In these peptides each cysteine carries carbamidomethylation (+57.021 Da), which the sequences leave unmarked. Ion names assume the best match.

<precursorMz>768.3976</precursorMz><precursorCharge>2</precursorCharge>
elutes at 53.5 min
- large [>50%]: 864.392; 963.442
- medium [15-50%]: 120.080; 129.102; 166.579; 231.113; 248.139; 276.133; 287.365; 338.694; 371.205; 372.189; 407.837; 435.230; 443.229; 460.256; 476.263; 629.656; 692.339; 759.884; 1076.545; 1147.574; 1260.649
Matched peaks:
476.263: y4
692.339: y6
864.392: y8
963.442: y9
1076.545: y10
1147.574: y11
1260.649: y12
276.133: b2
460.256: b4
371.205: b3-H2O
372.189: b3-NH3
443.229: b4-NH3
248.139: a2
759.884: parent-NH3 2+
120.080: immonium F
Shortlist:
- QFLAIVGDTDGMIR	0.99
PTMs: none | Elemental formula: C67H110N18O21S | Calculated mass: 1534.7814 Da | Precursor mass error: -0.5 ppm | Intensity explained: 81% | Cleavages seen: 7 of 13 | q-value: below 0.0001 | Taxon: Caenorhabditis elegans | Observed mass: 1534.781 Da

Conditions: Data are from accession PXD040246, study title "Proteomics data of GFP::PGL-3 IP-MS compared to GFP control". Taxon: Caenorhabditis elegans. The sample: material: embryos; treatment: heat stress (26 °C); extract: GFP-Trap immunoprecipitation. The proteins had been digested by trypsin. Tandem mass spectra were obtained on Orbitrap Exploris 480 by means of HCD fragmentation.